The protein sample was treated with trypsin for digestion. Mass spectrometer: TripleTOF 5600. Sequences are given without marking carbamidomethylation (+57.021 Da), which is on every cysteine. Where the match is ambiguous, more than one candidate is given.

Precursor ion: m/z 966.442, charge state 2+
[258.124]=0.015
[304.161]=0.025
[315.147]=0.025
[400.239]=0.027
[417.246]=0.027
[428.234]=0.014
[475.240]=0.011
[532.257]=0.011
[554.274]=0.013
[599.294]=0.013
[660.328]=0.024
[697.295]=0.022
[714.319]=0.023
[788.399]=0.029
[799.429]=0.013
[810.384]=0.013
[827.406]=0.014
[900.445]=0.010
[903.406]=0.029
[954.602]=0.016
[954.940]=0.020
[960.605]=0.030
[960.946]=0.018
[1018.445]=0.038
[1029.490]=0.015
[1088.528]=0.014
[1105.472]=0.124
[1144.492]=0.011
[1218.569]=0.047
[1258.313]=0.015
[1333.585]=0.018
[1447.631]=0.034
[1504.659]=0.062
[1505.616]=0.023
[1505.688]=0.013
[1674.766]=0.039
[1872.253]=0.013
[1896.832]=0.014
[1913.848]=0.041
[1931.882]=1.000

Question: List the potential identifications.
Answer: WAGLGNDISDDQQDIQ(deam)R (confidence 99%)

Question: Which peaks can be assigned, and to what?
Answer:
| m/z | ion |
|---|---|
| 304.161 | y2 |
| 417.246 | y3 |
| 660.328 | y5 |
| 788.399 | y6 |
| 903.406 | y7 |
| 1018.445 | y8 |
| 1105.472 | y9 |
| 1218.569 | y10 |
| 1333.585 | y11 |
| 1447.631 | y12 |
| 1504.659 | y13 |
| 1674.766 | y15 |
| 258.124 | b2 |
| 315.147 | b3 |
| 428.234 | b4 |
| 599.294 | b6 |
| 714.319 | b7 |
| 827.406 | b8 |
| 1144.492 | b11 |
| 697.295 | b7-NH3 |
| 810.384 | b8-NH3 |
| 1931.882 | parent |

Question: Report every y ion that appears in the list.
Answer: y2, y3, y5, y6, y7, y8, y9, y10, y11, y12, y13 and y15.

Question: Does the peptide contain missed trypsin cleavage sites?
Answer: No, none.

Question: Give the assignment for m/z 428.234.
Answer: Ion: b4. m/z: 428.234. Corresponds to the first 4 residues (WAGL), charge 1+.

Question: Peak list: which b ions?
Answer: b2, b3, b4, b6, b7, b8 and b11.